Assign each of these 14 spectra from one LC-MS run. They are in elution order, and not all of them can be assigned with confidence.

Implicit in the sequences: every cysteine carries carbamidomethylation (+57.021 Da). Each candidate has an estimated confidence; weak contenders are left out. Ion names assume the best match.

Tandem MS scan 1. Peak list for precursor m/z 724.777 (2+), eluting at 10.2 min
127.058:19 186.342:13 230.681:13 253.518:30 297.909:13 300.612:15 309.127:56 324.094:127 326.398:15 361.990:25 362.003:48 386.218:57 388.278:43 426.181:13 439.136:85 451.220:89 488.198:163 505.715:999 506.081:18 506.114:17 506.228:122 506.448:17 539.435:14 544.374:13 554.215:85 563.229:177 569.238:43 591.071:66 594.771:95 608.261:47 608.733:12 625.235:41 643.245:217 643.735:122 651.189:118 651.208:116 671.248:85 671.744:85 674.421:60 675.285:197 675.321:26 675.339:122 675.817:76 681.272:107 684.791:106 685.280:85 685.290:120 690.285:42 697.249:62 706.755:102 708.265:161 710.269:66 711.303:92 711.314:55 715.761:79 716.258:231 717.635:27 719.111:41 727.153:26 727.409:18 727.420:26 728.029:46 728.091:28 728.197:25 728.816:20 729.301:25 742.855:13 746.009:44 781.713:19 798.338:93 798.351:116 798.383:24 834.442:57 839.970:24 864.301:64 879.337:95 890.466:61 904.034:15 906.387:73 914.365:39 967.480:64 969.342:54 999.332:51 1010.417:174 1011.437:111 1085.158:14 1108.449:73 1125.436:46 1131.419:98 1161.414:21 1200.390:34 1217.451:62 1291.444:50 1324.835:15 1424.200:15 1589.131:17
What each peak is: 711.30 y4 | 798.34 y5 | 1010.42 y7 | 505.72 y7^2 | 1125.44 y8 | 563.23 y8^2 | 643.25 y9^2 | 439.14 b3 | 651.21 b5 | 554.22 y8-H2O^2 | 715.76 p-H2O^2 | 716.26 p-NH3^2
What it could be:
  YCDPDSY[+79.9663]HRR	0.95

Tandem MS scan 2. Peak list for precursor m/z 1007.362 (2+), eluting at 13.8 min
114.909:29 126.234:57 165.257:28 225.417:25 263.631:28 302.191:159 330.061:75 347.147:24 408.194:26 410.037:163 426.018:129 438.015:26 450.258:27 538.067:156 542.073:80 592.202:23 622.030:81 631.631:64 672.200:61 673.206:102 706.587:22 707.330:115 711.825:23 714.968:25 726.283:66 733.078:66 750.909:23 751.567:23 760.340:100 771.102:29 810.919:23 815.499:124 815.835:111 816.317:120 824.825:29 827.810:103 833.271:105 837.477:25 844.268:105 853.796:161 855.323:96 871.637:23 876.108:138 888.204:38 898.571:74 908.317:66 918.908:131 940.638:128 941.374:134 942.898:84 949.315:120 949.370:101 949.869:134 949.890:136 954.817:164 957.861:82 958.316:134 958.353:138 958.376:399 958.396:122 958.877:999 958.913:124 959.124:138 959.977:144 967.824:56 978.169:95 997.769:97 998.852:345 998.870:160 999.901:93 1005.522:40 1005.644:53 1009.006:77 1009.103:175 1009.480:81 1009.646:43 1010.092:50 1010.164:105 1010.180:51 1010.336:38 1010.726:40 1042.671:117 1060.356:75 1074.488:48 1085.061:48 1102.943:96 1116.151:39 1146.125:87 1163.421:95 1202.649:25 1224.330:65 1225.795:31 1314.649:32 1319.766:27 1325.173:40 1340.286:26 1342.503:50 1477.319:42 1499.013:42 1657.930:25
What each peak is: 726.28 y6 | 855.32 y7 | 1342.50 y12 | 844.27 b7 | 1060.36 b9 | 958.38 p-H3PO4^2 | 998.85 p-NH3^2
What it could be:
  S[+79.9663]RSTCGDSEVEEES[+79.9663]PGK	0.80
  something else	0.20

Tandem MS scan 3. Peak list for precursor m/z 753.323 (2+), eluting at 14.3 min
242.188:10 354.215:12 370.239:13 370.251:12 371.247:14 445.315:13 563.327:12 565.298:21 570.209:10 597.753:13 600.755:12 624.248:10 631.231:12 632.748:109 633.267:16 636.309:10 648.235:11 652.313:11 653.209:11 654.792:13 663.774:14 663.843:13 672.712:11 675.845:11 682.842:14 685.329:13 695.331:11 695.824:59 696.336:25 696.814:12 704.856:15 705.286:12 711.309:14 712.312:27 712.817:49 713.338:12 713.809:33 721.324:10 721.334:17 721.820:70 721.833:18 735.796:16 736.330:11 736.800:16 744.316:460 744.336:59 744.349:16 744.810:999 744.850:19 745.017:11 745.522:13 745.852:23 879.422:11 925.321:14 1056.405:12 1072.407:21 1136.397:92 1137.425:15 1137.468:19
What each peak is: 648.24 y4 | 1136.40 y8 | 632.75 y9^2 | 370.25 b3 | 600.76 y9-CH4SO^2 | 624.25 y9-NH3^2 | 565.30 b5-NH3 | 721.32 p-CH4SO^2 | 744.32 p-H2O^2 | 744.81 p-NH3^2 | 242.19 internal-IK
What it could be:
  QIKPDM[+15.9949]ETY[+79.9663]ER	0.85
  QIKPDM[+15.9949]ET[+79.9663]YER	0.05

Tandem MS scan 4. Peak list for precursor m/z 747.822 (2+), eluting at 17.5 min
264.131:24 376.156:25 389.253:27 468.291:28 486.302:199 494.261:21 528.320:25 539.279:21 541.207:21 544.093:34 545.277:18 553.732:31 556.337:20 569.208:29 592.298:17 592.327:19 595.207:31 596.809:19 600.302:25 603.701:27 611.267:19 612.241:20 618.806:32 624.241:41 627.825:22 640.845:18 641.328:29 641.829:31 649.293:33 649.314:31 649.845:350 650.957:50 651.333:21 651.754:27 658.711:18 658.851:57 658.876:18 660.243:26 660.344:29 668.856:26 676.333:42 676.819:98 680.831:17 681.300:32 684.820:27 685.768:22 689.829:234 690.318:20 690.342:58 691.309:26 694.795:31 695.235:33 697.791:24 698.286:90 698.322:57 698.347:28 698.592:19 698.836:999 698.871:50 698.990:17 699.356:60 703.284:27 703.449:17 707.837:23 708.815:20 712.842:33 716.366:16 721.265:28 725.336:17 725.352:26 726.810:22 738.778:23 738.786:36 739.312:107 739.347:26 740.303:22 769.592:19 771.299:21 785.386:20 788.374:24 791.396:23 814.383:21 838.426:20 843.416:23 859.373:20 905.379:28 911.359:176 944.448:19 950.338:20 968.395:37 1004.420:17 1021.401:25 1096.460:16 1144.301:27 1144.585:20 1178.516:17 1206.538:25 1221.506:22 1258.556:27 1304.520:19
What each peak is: 389.25 y3 | 486.30 y4 | 771.30 b7 | 468.29 y4-H2O | 911.36 b9-H3PO4 | 595.21 b11-H2O^2 | 651.75 b12-H2O^2 | 698.84 p-H3PO4^2 | 739.31 p-NH3^2
What it could be:
  RS[+79.9663]ATSTSAS[+79.9663]PTLR	0.30
  RSATS[+79.9663]TSAS[+79.9663]PTLR	0.25
  RSATSTS[+79.9663]AS[+79.9663]PTLR	0.15
  RSAT[+79.9663]STSAS[+79.9663]PTLR	0.10
  something else	0.20

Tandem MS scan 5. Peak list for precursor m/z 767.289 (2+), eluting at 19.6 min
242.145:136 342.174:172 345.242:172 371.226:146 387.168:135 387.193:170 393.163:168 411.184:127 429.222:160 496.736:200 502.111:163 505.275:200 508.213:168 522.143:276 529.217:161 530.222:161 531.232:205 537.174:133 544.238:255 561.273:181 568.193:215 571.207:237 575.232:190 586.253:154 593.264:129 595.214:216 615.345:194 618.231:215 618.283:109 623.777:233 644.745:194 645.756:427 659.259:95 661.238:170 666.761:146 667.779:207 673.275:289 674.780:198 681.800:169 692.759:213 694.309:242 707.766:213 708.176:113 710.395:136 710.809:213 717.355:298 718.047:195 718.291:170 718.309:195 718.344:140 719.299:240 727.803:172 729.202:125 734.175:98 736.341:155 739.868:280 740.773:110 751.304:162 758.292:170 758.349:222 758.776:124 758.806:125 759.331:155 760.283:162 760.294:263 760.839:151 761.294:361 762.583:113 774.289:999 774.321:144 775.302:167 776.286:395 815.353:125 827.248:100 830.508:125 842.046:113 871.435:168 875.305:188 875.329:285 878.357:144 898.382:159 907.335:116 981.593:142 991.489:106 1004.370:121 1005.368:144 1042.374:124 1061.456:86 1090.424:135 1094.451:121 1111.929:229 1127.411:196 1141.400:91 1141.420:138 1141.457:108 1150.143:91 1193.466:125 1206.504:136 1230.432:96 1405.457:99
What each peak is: 760.29 y6 | 875.33 y7 | 1004.37 y8 | 1141.42 y9 | 571.21 y9^2 | 644.75 y10^2 | 393.16 b3 | 530.22 b4 | 659.26 b5 | 774.29 b6 | 692.76 y11-H2O^2 | 718.31 p-H3PO4^2 | 758.29 p-H2O^2 | 758.78 p-NH3^2 | 1005.37 y8 13C
What it could be:
  MNFHEDPY[+79.9663]SGEK	0.90

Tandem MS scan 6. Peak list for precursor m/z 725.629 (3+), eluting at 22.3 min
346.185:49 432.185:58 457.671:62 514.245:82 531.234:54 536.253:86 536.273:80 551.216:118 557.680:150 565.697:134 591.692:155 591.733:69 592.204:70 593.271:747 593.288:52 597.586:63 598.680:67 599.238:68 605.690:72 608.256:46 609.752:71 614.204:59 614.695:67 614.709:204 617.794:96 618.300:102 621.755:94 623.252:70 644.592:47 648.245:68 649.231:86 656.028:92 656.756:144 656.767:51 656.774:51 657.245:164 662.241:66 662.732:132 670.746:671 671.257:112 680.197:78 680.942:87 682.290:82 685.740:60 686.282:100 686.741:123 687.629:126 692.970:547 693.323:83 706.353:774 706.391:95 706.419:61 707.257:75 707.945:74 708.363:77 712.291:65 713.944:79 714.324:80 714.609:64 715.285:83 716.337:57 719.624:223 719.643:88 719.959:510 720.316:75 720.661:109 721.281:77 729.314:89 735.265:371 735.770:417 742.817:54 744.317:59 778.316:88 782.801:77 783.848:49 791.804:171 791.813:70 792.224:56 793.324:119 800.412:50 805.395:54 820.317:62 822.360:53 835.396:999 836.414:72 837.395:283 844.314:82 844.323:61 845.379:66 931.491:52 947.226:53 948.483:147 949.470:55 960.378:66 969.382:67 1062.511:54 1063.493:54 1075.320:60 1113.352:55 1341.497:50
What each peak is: 536.25 y5 | 593.27 y6 | 706.35 y7 | 835.40 y8 | 948.48 y9 | 1062.51 y10 | 1113.35 b9 | 614.20 b10^2 | 670.75 b11^2 | 735.27 b12^2 | 791.80 b13^2 | 820.32 b14^2 | 514.25 b5-H2O | 844.31 b7-H3PO4 | 605.69 b10-NH3^2 | 621.76 b11-H3PO4^2 | 662.24 b11-NH3^2 | 686.28 b12-H3PO4^2 | 742.82 b13-H3PO4^2 | 782.80 b13-H2O^2 | 692.97 p-H3PO4^3 | 719.62 p-H2O^3 | 719.96 p-NH3^3 | 735.77 b12^2 13C
What it could be:
  TGVHHY[+79.9663]S[+79.9663]GNNIELGTACGK	0.40
  T[+79.9663]GVHHY[+79.9663]SGNNIELGTACGK	0.35
  T[+79.9663]GVHHYS[+79.9663]GNNIELGTACGK	0.10

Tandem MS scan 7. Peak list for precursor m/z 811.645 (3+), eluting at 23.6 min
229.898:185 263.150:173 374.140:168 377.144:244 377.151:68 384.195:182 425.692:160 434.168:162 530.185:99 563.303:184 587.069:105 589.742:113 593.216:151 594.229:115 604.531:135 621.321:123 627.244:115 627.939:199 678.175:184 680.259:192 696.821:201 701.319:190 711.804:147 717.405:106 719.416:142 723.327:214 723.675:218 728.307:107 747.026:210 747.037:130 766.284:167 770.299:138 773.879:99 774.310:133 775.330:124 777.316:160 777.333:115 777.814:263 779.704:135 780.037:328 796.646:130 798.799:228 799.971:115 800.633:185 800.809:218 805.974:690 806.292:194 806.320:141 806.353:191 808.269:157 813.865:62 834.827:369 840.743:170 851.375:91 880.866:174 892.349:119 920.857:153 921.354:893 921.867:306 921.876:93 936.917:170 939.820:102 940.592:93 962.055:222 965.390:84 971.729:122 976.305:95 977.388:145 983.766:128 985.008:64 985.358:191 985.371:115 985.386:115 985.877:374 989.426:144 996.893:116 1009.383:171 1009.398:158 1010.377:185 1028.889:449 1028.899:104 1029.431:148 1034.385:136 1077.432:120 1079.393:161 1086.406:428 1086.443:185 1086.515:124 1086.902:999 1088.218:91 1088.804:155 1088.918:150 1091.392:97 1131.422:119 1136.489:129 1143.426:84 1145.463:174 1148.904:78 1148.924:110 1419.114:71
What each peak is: 777.32 y11^2 | 834.83 y12^2 | 892.35 y13^2 | 920.86 y14^2 | 985.37 y15^2 | 1028.89 y16^2 | 1086.41 y17^2 | 1143.43 y18^2 | 377.14 b3 | 593.22 b5 | 805.97 p-NH3^3 | 777.81 y11^2 13C | 1086.90 y17^2 13C
What it could be:
  FNDSEGDDTEETEDY[+79.9663]RQFR	0.90

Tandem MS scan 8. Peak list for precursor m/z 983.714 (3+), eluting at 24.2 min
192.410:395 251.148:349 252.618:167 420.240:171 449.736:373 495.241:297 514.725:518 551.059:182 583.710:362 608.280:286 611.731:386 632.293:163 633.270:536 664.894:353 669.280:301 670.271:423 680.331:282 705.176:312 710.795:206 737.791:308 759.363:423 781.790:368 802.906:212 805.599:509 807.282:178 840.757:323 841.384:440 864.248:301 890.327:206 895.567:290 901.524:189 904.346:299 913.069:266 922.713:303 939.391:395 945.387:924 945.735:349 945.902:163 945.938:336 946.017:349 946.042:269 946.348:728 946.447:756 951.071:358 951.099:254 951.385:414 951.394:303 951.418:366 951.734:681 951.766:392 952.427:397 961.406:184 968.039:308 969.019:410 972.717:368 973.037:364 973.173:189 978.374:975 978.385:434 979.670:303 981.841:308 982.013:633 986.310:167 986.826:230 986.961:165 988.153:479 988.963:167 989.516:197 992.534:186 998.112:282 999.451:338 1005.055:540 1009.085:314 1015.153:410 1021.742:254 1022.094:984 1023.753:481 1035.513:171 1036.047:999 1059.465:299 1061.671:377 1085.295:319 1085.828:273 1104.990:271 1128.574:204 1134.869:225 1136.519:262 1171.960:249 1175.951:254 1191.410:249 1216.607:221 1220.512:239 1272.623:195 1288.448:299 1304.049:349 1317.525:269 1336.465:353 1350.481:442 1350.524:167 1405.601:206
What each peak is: 449.74 y8^2 | 1128.57 y10 | 1272.62 y12 | 680.33 y13^2 | 946.02 y25^3 | 251.15 b2 | 608.28 b5 | 939.39 b8 | 1336.47 b11 | 951.07 p-H3PO4^3 | 946.35 y25^3 13C
What it could be:
  LHNENAEMDS[+79.9663]DS[+79.9663]SSSGTETDLHGSLR	0.25
  LHNENAEMDS[+79.9663]DSS[+79.9663]SSGTETDLHGSLR	0.25
  LHNENAEMDSDS[+79.9663]S[+79.9663]SSGTETDLHGSLR	0.15
  LHNENAEMDS[+79.9663]DSSS[+79.9663]SGTETDLHGSLR	0.10
  something else	0.25

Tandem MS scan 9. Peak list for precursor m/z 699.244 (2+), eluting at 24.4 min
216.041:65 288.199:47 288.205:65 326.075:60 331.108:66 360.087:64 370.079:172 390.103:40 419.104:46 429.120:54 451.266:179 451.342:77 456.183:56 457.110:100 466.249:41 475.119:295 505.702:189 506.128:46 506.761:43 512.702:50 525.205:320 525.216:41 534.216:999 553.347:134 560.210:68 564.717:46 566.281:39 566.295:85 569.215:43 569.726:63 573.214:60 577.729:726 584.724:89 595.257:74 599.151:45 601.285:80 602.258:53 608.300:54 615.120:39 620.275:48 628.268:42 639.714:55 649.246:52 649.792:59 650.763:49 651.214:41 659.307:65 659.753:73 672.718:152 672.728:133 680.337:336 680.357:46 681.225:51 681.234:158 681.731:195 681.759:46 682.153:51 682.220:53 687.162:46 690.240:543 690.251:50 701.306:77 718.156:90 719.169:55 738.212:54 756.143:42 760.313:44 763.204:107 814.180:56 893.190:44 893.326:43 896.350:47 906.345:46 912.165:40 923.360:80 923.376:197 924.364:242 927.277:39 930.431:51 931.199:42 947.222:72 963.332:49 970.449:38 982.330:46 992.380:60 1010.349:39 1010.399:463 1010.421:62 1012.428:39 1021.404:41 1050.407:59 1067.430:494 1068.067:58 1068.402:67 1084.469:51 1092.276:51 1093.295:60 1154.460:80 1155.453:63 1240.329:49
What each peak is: 288.21 y2 | 451.27 y3 | 566.30 y4 | 680.34 y5 | 923.36 y6 | 1010.40 y7 | 505.70 y7^2 | 1067.43 y8 | 534.22 y8^2 | 1154.46 y9 | 577.73 y9^2 | 475.12 b4 | 718.16 b5 | 947.22 b7 | 906.35 y6-NH3 | 992.38 y7-H2O | 1050.41 y8-NH3 | 525.21 y8-H2O^2 | 569.22 y9-NH3^2 | 370.08 b3-H2O | 457.11 b4-H2O | 814.18 b6-H2O | 1092.28 b8-H2O | 216.04 a1 | 690.24 p-H2O^2 | 1155.45 y9 13C
What it could be:
  Y[+79.9663]SGSY[+79.9663]NDYLR	0.99

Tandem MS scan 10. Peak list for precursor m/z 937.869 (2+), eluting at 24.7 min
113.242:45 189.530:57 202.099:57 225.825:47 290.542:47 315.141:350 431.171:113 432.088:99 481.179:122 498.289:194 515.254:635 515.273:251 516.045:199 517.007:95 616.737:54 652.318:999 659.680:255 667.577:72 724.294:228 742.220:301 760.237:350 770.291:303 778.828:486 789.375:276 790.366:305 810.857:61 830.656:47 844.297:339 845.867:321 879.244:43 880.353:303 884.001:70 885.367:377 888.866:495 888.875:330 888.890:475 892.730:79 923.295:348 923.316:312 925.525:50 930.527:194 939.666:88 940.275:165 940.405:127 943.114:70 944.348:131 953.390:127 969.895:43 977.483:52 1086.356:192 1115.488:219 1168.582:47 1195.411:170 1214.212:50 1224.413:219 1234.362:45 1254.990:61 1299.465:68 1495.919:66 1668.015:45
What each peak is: 515.25 y4 | 652.32 y5 | 789.38 y6 | 1115.49 y8 | 880.35 y12^2 | 760.24 b5 | 923.30 b6 | 1086.36 b7 | 742.22 b5-H2O | 888.88 p-H3PO4^2
What it could be:
  DWQSY[+79.9663]YYHHPQDR	0.98

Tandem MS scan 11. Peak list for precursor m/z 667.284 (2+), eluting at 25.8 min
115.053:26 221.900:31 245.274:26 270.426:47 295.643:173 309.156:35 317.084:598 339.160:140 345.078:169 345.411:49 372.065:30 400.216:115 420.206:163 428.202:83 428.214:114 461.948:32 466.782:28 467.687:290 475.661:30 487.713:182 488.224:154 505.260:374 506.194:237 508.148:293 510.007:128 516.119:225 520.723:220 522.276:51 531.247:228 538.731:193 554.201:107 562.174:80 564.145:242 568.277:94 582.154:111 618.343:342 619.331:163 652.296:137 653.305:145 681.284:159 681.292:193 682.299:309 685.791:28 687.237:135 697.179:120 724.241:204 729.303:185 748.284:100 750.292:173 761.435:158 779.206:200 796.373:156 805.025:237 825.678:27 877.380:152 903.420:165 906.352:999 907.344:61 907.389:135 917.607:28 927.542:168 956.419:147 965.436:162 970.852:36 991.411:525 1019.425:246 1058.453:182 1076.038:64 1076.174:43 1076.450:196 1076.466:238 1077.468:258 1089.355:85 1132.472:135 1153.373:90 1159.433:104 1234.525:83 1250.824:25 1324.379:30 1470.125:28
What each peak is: 505.26 y4 | 748.28 y5 | 906.35 y7 | 1019.43 y8 | 1076.47 y9 | 538.73 y9^2 | 428.21 b5 | 1159.43 b11 | 488.22 y4-NH3 | 1058.45 y9-H2O | 568.28 b7-H2O | 400.22 a5 | 1077.47 y9 13C
What it could be:
  GAEGLGTY[+79.9663]CGLR	0.99

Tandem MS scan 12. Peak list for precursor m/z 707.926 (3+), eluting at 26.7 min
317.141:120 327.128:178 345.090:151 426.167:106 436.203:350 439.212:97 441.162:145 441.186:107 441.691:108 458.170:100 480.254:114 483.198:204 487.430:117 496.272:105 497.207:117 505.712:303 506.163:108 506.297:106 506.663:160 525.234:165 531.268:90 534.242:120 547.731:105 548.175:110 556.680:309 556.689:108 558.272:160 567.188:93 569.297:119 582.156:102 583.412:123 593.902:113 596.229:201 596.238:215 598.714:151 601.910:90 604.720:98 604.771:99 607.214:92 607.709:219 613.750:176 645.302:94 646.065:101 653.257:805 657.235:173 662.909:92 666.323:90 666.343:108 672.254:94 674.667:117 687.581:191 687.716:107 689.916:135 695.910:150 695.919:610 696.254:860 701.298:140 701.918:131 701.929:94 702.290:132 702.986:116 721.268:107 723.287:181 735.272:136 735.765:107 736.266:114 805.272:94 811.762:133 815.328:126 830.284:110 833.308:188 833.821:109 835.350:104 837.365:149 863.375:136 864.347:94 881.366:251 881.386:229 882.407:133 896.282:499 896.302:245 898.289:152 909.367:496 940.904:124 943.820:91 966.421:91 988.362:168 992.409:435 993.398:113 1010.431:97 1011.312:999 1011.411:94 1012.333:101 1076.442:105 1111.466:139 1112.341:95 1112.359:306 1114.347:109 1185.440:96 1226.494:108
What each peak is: 436.20 y4 | 596.24 y5 | 653.26 y6 | 327.13 y6^2 | 896.28 y7 | 1011.31 y8 | 506.16 y8^2 | 1112.36 y9 | 556.68 y9^2 | 607.21 y10^2 | 735.77 y12^2 | 345.09 b2 | 458.17 b3 | 723.29 b6 | 909.37 b7 | 1010.43 b8 | 505.71 b8^2 | 1111.47 b9 | 1226.49 b10 | 613.75 b10^2 | 735.27 b11^2 | 548.18 y9-NH3^2 | 992.41 b8-H2O | 701.92 p-H2O^3 | 736.27 y12^2 13C
What it could be:
  Y[+79.9663]TIGHAWTTDY[+79.9663]GCSDSK	0.99

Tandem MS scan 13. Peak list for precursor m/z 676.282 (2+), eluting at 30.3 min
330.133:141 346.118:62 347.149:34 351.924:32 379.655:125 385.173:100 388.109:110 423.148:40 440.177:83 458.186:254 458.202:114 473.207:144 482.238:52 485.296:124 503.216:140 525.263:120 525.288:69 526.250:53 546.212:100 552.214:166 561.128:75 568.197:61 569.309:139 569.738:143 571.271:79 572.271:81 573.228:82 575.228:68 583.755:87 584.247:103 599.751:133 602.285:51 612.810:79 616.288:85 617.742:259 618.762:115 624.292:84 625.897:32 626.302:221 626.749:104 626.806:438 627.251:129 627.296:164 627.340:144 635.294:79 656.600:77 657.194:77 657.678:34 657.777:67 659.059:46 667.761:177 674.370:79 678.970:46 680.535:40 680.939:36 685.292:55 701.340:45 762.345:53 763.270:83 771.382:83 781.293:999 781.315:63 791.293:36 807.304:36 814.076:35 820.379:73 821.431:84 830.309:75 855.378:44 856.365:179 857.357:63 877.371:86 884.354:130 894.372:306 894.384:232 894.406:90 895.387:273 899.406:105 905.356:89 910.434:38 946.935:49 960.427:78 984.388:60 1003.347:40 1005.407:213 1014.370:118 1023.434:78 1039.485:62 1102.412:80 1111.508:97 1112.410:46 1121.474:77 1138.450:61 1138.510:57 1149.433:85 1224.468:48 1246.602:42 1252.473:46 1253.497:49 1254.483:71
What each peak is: 781.29 y5 | 894.37 y6 | 1252.47 y9 | 626.75 y9^2 | 330.13 b3 | 458.19 b4 | 571.27 b5 | 763.27 y5-H2O | 1005.41 y7-NH3 | 503.22 y7-NH3^2 | 617.74 y9-H2O^2 | 440.18 b4-H2O | 627.30 p-H3PO4^2 | 667.76 p-NH3^2 | 627.25 y9^2 13C
What it could be:
  VDDQIY[+79.9663]SEFR	0.90

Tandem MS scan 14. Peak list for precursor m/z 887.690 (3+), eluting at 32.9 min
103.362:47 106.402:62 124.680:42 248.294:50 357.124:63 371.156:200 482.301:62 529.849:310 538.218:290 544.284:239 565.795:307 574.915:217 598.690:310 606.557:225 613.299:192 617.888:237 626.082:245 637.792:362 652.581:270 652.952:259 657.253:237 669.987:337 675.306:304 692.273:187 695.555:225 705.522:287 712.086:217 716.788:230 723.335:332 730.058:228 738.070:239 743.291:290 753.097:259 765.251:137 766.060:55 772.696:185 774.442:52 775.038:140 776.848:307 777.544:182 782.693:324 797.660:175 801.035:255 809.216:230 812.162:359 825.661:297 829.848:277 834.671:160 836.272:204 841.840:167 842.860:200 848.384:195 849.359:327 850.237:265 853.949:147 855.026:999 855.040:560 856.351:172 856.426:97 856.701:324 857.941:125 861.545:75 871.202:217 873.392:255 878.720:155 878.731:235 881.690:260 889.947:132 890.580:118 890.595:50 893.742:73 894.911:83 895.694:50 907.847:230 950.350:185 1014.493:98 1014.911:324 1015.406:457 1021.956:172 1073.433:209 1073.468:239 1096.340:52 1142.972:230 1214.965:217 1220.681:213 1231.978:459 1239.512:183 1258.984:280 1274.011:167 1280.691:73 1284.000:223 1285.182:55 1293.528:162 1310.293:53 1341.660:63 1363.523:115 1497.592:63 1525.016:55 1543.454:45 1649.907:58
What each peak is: 692.27 y6 | 950.35 y8 | 1363.52 y12 | 1014.91 y17^2 | 1231.98 y21^2 | 371.16 b4 | 848.38 b8 | 856.35 b15^2 | 1142.97 b20^2 | 1274.01 y22-NH3^2 | 855.03 p-H3PO4^3 | 881.69 p-H2O^3 | 1015.41 y17^2 13C
What it could be:
  PTGDFDSKPS[+79.9663]WADQVEEEGEDDK	0.85
  PTGDFDS[+79.9663]KPSWADQVEEEGEDDK	0.05

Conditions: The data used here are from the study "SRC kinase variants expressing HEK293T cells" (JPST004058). The sample was sourced from Homo sapiens. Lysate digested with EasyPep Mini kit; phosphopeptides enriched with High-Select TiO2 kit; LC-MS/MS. The sample: strain: HEK293T; material: cell lysate; extract: TiO2 phosphopeptide enrichment. Protease: trypsin.